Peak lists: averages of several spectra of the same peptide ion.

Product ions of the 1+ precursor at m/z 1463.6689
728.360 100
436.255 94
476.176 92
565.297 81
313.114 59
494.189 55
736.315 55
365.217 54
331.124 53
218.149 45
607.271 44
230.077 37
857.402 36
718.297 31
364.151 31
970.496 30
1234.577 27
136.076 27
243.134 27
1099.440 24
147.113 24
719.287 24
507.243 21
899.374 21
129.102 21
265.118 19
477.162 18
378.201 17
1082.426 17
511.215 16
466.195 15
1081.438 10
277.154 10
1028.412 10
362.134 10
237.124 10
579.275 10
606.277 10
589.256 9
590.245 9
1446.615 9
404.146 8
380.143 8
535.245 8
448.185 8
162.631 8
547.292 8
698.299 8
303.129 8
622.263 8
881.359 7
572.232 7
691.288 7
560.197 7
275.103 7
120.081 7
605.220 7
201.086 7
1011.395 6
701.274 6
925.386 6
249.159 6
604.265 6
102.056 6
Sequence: NDTYLEYEAFAK
Confidence in the match: very high
Mods: none | Elemental formula: C67H94N14O23 | Matched intensity: 74% | Bond coverage: 10 of 11 | Protein: Nucleoside-specific channel-forming protein Tsx (tsx, P0A927) | Residues: 55-66 | Protein's organism: Escherichia coli | Stretches of unproven order: N1-D2
Identified fragments:
- 102.056: imm E
- 120.081: imm F
- 129.102: y1-H2O
- 136.076: imm Y
- 147.113: y1
- 201.086: int(EA)
- 218.149: y2
- 230.077: b2
- 237.124: int(TY-CO)
- 243.134: int(LE)
- 249.159: int(YL-CO)
- 265.118: int(TY)
- 277.154: int(YL)
- 303.129: a3
- 331.124: b3
- 362.134: int(DTY-H2O)
- 364.151: int(YEA)
- 365.217: y3
- 378.201: int(TYL)
- 380.143: int(DTY)
- 436.255: y4
- 466.195: a4
- 494.189: b4
- 507.243: int(TYLE)
- 511.215: int(YEAF)
- 535.245: int(LEYE)
- 565.297: y5
- 579.275: a5
- 607.271: b5
- 718.297: b6-H2O
- 719.287: b6-NH3
- 728.360: y6
- 736.315: b6
- 857.402: y7
- 881.359: b7-H2O
- 899.374: b7
- 1011.395: b8-NH3
- 1028.412: b8
- 1081.438: b9-H2O
- 1082.426: b9-NH3

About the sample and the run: Source species: Escherichia coli. Fragment ions were generated by HCD.